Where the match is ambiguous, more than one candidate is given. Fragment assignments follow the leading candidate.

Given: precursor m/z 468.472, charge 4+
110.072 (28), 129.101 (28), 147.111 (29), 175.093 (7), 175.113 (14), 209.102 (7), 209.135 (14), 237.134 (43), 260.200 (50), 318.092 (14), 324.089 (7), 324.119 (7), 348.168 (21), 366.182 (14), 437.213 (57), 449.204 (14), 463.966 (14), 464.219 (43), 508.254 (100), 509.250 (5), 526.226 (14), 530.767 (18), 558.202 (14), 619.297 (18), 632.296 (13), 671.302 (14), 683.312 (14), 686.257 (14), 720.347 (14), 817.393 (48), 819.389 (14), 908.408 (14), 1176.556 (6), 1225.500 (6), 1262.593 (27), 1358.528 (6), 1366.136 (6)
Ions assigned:
147.11  y1 +K
260.20  y2 +L
619.30  y5 +EDD
720.35  y6 +T
817.39  y7 +P
530.77  y9^2 +DK
1262.59  y11 +SD
237.13  b2 +HV
366.18  b3 +E
437.21  b4 +A
508.25  b5 +A
129.10  y1-H2O
348.17  b3-H2O
463.97  p-H2O^4
464.22  p-NH3^4
110.07  immonium H
Suggested sequence: HVEAATSDDKPTEDDLK
Chance of being right: 0.99
Alternative assignments: none close
Modified residues: none; Formula: C77H123N21O33; Monoisotopic mass: 1869.8592 Da; Bond coverage: 11 of 16; Protein match: SKP1-like protein (SKP1, A0A3Q7K7S7); Position in protein: 63-79; Organism: Cicer arietinum; Observed mass: 1869.859 Da; Order taken from the database: H1-V2, S7-D8, D9-K10, E13-D15

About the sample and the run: The sample derives from Cicer arietinum. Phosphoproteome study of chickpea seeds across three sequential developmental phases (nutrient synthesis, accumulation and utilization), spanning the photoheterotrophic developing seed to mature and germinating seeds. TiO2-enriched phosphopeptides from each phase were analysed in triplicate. Protein digestion was performed with trypsin. Instrument for these spectra: TripleTOF 6600.